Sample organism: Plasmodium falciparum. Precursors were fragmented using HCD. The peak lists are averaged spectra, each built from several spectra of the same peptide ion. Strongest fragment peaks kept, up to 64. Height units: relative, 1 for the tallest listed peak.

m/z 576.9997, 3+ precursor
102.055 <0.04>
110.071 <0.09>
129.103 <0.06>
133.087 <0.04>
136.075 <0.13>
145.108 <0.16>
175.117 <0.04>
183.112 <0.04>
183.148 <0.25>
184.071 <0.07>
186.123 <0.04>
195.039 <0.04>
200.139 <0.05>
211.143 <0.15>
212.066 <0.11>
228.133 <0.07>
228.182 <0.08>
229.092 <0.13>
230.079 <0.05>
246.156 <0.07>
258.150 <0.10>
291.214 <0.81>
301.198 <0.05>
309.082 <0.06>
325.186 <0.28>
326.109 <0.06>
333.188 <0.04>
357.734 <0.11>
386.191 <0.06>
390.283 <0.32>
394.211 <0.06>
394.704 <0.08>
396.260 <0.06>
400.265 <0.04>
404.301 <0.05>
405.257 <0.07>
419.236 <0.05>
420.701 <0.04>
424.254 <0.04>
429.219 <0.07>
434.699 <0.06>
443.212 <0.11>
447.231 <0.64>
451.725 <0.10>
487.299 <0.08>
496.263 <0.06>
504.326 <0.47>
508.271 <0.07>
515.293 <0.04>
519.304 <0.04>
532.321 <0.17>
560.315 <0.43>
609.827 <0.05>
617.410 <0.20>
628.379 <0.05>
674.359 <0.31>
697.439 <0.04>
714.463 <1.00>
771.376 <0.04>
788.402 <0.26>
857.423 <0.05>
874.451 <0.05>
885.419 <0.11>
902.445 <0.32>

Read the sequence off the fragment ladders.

The precursor at m/z 576.9997 with charge 3+ has a neutral mass of 1727.977 Da.

y series read C-terminus first; origin at water plus a proton (19.018):
y1 291.214: +272.196 = K(+144.10)
y2 390.283: +99.069 = V
y3 504.326: +114.043 = N
y4 617.410: +113.084 = L/I
y5 714.463: +97.053 = P
From the final y ion to the whole peptide (MH+): 1014.52 = an open gap

Stepping through the b ions from the N-terminus, beginning from a proton (1.007):
b1 246.156: +245.149 = T with the terminal +144.10
b2 333.188: +87.032 = S
b3 447.231: +114.043 = N
b4 560.315: +113.084 = L/I
b5 674.359: +114.044 = N
b6 788.402: +114.043 = N
b7 902.445: +114.043 = N

b 902.445 plus y 714.463 differs from the neutral mass plus two protons by 113.08 = L/I

(+144.10)-TSNINNNIPLNVK(+144.10) is the matched peptide, and its calculated mass is 1727.977 Da. These steps cannot tell L from I.

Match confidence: 99%
Interpreted peaks: 145.108 -> intact tag; 183.148 -> int. IP-CO; 200.139 -> int. NI-CO; 211.143 -> int. IP; 228.133 -> int. NI; 229.092 -> int. NN; 246.156 -> b1; 291.214 -> y1; 325.186 -> int. NIP; 333.188 -> b2; 357.734 -> y5++; 390.283 -> y2; 419.236 -> a3; 424.254 -> int. PLNV; 429.219 -> b3-H2O; 447.231 -> b3; 487.299 -> y3-NH3; 504.326 -> y3; 532.321 -> a4; 560.315 -> b4; 617.410 -> y4; 674.359 -> b5; 697.439 -> y5-NH3; 714.463 -> y5; 771.376 -> b6-NH3; 788.402 -> b6; 874.451 -> a7; 885.419 -> b7-NH3; 902.445 -> b7